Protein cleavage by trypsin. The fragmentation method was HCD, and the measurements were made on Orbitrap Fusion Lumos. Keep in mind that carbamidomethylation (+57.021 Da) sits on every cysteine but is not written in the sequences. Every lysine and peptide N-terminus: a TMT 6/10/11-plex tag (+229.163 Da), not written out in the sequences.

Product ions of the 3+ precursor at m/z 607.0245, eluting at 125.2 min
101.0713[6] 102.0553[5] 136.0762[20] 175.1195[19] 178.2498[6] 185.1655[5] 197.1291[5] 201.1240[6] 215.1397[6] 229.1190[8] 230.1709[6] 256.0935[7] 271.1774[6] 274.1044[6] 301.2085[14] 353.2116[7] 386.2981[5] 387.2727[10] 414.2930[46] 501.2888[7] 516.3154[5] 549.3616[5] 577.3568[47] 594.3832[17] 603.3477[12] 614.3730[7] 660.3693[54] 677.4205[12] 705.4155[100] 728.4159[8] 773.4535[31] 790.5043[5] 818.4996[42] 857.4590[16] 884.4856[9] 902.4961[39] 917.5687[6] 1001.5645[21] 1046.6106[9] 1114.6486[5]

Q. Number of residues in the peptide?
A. A total of 14 residues.

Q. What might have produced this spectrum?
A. AIYQIVEIGSEVLR
P(correct): 99%

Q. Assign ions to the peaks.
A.
| m/z | ion |
|---|---|
| 101.07 | Q immonium |
| 102.06 | E immonium |
| 136.08 | Y immonium |
| 175.12 | y1 |
| 201.12 | int VE-28 |
| 229.12 | int VE |
| 230.17 | intact tag |
| 256.09 | int GSE-18 |
| 271.18 | y2-17 |
| 274.10 | int GSE |
| 301.21 | b1 |
| 386.30 | a2 |
| 387.27 | y3 |
| 414.29 | b2 |
| 501.29 | y9^2+ |
| 516.32 | y4 |
| 549.36 | a3 |
| 577.36 | b3 |
| 603.35 | y5 |
| 660.37 | y6 |
| 677.42 | a4 |
| 705.42 | b4 |
| 773.45 | y7 |
| 790.50 | a5 |
| 818.50 | b5 |
| 884.49 | y8-18 |
| 902.50 | y8 |
| 917.57 | b6 |
| 1001.56 | y9 |
| 1046.61 | b7 |
| 1114.65 | y10 |

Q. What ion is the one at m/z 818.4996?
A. The peak at m/z 818.4996 comes from b5, that is, the first 5 residues (AIYQI), charge 1+.